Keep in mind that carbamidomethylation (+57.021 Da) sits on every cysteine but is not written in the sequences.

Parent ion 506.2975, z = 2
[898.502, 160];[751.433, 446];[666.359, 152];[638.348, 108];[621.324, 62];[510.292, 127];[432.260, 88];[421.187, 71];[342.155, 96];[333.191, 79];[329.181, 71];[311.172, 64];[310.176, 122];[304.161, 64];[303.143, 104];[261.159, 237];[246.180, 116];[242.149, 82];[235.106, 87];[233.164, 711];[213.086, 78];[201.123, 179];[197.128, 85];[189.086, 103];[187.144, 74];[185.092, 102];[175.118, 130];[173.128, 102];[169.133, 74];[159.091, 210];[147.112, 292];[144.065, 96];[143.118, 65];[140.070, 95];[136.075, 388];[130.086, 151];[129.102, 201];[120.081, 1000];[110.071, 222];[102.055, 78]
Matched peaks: 147.112 y1, 310.176 y2, 510.292 y4, 638.348 y5, 751.433 y6, 898.502 y7, 261.159 b2, 129.102 y1-H2O, 130.086 y1-NH3, 621.324 y5-NH3, 233.164 a2, 173.128 int. SL-CO, 201.123 int. SL, 242.149 int. LQ, 311.172 int. LQS-H2O, 329.181 int. LQS, 120.081 imm. F, 136.075 imm. Y
Best hit: LFLQSLYK
Probability: 0.99
Mods: none; Chemical formula: C50H78N10O12; Monoisotopic mass: 1010.5801 Da; Precursor mass error: +0.4 ppm; Share of listed intensity explained: 67%; Cleavages seen: 6 of 7; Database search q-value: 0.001; Residues the ladder does not order: S5-L6

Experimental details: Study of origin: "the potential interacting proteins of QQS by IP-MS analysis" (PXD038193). The sample analysed here came from Arabidopsis thaliana. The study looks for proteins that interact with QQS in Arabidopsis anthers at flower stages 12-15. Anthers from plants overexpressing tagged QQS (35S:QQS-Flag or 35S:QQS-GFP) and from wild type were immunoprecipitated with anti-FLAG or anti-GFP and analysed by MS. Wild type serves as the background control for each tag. For digestion, trypsin was used. Which instrument and fragmentation? LTQ and HCD.